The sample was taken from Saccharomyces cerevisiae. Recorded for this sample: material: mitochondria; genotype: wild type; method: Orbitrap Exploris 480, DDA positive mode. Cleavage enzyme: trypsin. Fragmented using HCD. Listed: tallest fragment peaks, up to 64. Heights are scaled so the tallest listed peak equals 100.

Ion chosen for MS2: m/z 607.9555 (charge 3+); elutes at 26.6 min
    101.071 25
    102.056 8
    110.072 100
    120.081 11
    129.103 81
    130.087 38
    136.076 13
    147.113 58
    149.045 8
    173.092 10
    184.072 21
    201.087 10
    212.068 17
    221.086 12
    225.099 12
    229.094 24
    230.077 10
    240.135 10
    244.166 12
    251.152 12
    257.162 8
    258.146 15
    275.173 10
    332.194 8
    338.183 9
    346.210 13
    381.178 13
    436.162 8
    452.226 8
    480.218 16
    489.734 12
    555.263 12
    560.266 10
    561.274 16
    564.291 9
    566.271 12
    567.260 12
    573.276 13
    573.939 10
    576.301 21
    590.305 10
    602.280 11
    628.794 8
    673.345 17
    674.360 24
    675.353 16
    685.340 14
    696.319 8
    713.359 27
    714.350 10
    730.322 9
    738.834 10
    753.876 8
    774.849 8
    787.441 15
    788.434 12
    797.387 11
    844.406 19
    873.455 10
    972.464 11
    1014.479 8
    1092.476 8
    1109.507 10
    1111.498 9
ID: NNSHLFHQMHTEAQK
Confidence in the match: near certain
Modified residues: none
Calculated monoisotopic mass: 1820.8376 Da
Precursor mass error: +3.8 ppm
Share of listed intensity explained: 68%
Organism: Saccharomyces cerevisiae
Precursor neutral mass: 1820.845 Da
Peptide ends: one end was not made by the enzyme
Residues whose order the peaks leave open: T11-E12
Fragment assignments:
101.071 Imm-Q
102.056 Imm-E
110.072 Imm-H
120.081 Imm-F
129.103 y(1)-H2O
130.087 y(1)-NH3
147.113 y(1)
173.092 int. EA-CO
201.087 int. EA
212.068 b(2)-NH3
225.099 int. SH
229.094 b(2)
251.152 int. HL
257.162 y(2)-H2O
258.146 y(2)-NH3
275.173 y(2)
338.183 int. SHL
346.210 y(3)
436.162 b(4)-NH3
452.226 int. NSHL
489.734 b(8)++
555.263 y(9)++
566.271 b(5)
576.301 y(5)
602.280 prec-NH3+++
628.794 y(10)++
685.340 y(11)++
696.319 b(6)-NH3
713.359 y(6)
730.322 b(12)-NH3++
738.834 b(12)++
753.876 y(12)++
797.387 y(13)++
844.406 y(7)
972.464 y(8)
1092.476 b(9)-NH3
1109.507 b(9)